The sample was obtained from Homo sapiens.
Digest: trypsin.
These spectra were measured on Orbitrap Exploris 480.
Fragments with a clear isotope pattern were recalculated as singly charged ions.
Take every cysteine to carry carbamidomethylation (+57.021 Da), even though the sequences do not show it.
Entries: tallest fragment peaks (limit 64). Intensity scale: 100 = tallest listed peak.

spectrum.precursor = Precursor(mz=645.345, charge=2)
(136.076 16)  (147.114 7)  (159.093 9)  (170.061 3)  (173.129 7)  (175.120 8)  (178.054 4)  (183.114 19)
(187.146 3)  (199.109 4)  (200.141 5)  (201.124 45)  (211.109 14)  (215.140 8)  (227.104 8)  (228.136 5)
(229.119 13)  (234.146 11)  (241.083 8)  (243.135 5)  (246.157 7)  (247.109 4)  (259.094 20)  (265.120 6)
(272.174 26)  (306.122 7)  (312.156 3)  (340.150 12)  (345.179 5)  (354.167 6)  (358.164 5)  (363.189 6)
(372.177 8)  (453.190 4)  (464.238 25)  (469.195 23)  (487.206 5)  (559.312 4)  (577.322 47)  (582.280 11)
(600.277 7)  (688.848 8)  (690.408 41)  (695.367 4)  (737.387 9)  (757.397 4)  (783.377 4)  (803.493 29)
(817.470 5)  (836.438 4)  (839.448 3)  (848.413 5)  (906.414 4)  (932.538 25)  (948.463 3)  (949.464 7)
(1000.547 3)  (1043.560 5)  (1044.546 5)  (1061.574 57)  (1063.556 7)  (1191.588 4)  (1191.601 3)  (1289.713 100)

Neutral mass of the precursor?
In daltons, 1288.675, from (m/z − 1.00728) × 2.

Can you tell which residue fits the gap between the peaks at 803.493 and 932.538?
A residue mass of 129.043, that of glutamate (E), matches the observed gap of 129.045.

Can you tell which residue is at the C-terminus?
It is lysine (K).

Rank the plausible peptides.
#1 EVEELILTESK (prob. 99%)

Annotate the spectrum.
[(1061.57, "y9"), (577.32, "y5"), (201.12, "a2"), (690.41, "y6"), (803.49, "y7"), (464.24, "y4"), (932.54, "y8"), (469.20, "b4-H2O"), (259.09, "internal-EE"), (211.11, "b2-H2O"), (229.12, "b2"), (340.15, "b3-H2O"), (234.15, "y2"), (582.28, "b5-H2O"), (215.14, "internal-LT"), (372.18, "internal-EEL"), (241.08, "internal-EE-H2O"), (147.11, "y1"), (363.19, "y3"), (354.17, "internal-EEL-H2O"), (358.16, "b3"), (487.21, "b4"), (1043.56, "y9-H2O"), (1044.55, "y9-NH3"), (345.18, "y3-H2O"), (243.14, "internal-EL"), (695.37, "b6-H2O"), (559.31, "y5-H2O"), (187.15, "internal-LT-CO")]

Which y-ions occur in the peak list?
y1, y2, y3, y4, y5, y6, y7, y8 and y9.